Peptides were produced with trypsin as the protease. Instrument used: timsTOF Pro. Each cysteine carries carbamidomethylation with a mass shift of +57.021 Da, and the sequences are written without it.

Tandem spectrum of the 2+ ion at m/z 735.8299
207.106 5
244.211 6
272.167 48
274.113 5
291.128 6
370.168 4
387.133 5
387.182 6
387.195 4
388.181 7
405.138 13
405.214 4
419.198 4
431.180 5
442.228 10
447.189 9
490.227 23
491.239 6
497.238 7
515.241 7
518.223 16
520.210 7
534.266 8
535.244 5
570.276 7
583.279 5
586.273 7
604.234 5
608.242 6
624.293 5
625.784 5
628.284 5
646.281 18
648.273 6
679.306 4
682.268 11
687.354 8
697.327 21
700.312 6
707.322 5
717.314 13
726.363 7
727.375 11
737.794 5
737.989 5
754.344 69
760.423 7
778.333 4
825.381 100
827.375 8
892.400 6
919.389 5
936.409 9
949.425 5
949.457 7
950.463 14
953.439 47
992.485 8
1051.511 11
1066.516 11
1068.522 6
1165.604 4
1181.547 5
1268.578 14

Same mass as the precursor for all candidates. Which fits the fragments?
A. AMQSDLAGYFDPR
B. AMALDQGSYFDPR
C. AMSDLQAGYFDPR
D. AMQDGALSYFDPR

C - AMSDLQAGYFDPR. Matched b and y ions by option: 10 for A, 6 for B, 15 for C and 6 for D.

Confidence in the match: 99%
Interpreted peaks:
ion	m/z
y2	272.167
y3-NH3	370.168
b4-H2O	387.133
y3	387.195
b4	405.138
int(MSDL)	447.189
a5	490.227
b5	518.223
y4	534.266
y11-H2O^2	625.784
b6	646.281
y5	697.327
y12^2	700.312
b7	717.314
y6	754.344
y7	825.381
b9-H2O	919.389
y8-NH3	936.409
y8	953.439
y9	1066.516
y10	1181.547
y11	1268.578